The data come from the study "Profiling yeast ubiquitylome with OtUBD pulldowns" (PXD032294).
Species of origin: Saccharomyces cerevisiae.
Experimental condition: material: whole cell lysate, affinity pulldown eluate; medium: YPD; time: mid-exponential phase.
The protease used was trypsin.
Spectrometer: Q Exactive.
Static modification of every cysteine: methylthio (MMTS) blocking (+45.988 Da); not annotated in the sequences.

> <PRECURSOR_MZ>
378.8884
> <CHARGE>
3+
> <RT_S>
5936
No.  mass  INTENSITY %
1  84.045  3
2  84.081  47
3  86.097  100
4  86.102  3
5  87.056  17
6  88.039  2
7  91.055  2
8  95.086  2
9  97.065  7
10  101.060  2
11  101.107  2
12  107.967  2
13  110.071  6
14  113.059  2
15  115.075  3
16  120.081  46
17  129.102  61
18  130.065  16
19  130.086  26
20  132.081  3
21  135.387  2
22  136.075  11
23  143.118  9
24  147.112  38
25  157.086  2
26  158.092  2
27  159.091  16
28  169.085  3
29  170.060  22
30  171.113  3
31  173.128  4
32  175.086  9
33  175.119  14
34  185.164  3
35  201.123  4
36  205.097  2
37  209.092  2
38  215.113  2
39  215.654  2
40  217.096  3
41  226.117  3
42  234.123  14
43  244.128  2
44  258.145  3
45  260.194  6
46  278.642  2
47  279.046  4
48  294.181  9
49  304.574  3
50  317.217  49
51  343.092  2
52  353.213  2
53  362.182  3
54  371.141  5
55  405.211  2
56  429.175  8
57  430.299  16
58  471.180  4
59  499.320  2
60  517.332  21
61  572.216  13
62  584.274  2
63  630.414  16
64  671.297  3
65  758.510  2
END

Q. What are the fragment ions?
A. 147.112 y1 +K | 260.194 y2 +L | 317.217 y3 +G | 430.299 y4 +L | 215.654 y4(2+) | 517.332 y5 +S | 630.414 y6 +L | 758.510 y7 +K | 129.102 y1-18 | 130.086 y1-17 | 499.320 y5-18 | 87.056 a1 | 234.123 a2 | 143.118 internal LG-28 | 171.113 internal LG | 173.128 internal LS-28 | 201.123 internal LS | 244.128 internal DK | 258.145 internal SLG | 84.081 K-17 immonium | 86.097 L/I immonium | 88.039 D immonium | 101.107 K immonium | 120.081 F immonium

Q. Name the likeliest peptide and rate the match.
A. {"NFDKLSLGLK": "99%"}